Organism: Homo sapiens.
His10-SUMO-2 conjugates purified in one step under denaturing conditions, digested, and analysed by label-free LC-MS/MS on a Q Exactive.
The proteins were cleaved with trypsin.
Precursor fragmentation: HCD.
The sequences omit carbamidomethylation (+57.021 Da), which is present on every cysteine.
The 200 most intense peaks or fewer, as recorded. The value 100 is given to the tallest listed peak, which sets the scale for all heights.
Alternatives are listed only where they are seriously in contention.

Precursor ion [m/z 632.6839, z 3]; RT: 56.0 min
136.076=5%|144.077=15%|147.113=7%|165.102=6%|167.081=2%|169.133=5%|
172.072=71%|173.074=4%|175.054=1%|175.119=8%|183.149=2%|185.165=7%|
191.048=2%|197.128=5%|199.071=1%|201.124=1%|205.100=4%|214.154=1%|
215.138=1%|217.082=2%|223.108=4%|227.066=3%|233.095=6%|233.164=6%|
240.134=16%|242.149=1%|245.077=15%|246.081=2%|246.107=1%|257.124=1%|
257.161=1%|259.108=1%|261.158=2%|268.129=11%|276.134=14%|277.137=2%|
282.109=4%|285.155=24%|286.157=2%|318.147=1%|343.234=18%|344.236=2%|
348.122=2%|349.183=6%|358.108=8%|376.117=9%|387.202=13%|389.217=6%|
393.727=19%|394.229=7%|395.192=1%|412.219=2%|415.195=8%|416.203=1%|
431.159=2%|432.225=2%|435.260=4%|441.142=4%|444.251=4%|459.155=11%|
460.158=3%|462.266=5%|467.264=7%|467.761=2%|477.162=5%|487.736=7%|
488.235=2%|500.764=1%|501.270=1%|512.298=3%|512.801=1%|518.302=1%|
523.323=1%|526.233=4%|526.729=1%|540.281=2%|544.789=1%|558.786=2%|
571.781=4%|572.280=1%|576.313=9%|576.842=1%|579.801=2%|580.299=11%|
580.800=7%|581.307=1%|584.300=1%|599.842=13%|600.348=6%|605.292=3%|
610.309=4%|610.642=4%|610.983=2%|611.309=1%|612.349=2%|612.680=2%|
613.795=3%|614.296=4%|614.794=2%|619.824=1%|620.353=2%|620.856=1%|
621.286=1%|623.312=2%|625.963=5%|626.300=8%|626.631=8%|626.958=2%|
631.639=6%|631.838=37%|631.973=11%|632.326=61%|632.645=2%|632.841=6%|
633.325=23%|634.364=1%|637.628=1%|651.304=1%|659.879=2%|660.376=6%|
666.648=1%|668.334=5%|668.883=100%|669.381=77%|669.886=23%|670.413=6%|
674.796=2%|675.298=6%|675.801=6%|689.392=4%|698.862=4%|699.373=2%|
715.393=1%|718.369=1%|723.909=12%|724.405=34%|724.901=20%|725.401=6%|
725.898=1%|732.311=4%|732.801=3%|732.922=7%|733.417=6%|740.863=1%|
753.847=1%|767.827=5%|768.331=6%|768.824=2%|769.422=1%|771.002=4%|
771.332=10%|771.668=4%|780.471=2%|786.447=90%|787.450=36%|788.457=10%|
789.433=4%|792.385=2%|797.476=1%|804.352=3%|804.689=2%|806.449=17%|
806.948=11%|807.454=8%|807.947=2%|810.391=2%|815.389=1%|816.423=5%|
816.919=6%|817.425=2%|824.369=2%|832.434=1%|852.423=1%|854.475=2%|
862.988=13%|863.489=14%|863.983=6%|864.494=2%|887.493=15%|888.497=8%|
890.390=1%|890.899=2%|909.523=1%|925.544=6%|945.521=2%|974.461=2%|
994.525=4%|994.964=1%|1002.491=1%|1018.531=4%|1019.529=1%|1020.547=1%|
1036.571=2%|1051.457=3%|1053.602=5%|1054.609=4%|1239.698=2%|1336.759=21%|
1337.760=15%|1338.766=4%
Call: (+43.01)-QIFQPSVQQQPTKPVK (prob. 99%)
Modified residues: carbamylation on the N-terminus; Formula: C85H138N24O25; Theoretical neutral mass: 1895.0265 Da; Error: +1.8 ppm; Share of listed intensity explained: 45%; Protein match: Zinc finger MYM-type protein 2 (ZMYM2, Q9UBW7); Residues: 313-328
Assigned peaks: 144.077 -> a1 | 147.113 -> y1 | 169.133 -> internal-PV-CO | 172.072 -> b1 | 173.074 -> b1 iso1 | 197.128 -> internal-PV | 233.164 -> internal-IF-CO | 257.124 -> internal-QQ | 257.161 -> a2 | 261.158 -> internal-IF | 268.129 -> b2-NH3 | 276.134 -> internal-FQ | 277.137 -> internal-FQ iso1 | 285.155 -> b2 | 286.157 -> b2 iso1 | 343.234 -> y3 | 344.236 -> y3 iso1 | 389.217 -> internal-IFQ | 412.219 -> internal-QPSV | 415.195 -> b3-NH3 | 416.203 -> b3-NH3 iso1 | 432.225 -> b3 | 518.302 -> y9-H2O²⁺ | 523.323 -> internal-PTKPV | 540.281 -> internal-PSVQQ | 576.842 -> y10²⁺ | 620.353 -> y11²⁺ | 620.856 -> y11²⁺ iso1 | 659.879 -> y12-H2O²⁺ | 660.376 -> y12-NH3²⁺ | 668.334 -> internal-PSVQQQ | 668.883 -> y12²⁺ | 669.381 -> y12²⁺ iso1 | 669.886 -> y12²⁺ iso2 | 723.909 -> y13-H2O²⁺ | 724.405 -> y13-NH3²⁺ | 724.901 -> y13-NH3²⁺ iso1 | 725.401 -> y13-NH3²⁺ iso2 | 725.898 -> y13-NH3²⁺ iso3 | 732.922 -> y13²⁺ | 780.471 -> y7-NH3 | 797.476 -> y7 | 806.449 -> y14²⁺ | 806.948 -> y14²⁺ iso1 | 807.454 -> y14²⁺ iso2 | 816.919 -> b14-H2O²⁺ | 817.425 -> b14-H2O²⁺ iso1 | 854.475 -> y15-NH3²⁺ | 862.988 -> y15²⁺ | 863.489 -> y15²⁺ iso1 | 863.983 -> y15²⁺ iso2 | 925.544 -> y8 | 1036.571 -> y9-NH3 | 1053.602 -> y9 | 1054.609 -> y9 iso1 | 1239.698 -> y11 | 1336.759 -> y12 | 1337.760 -> y12 iso1 | 1338.766 -> y12 iso2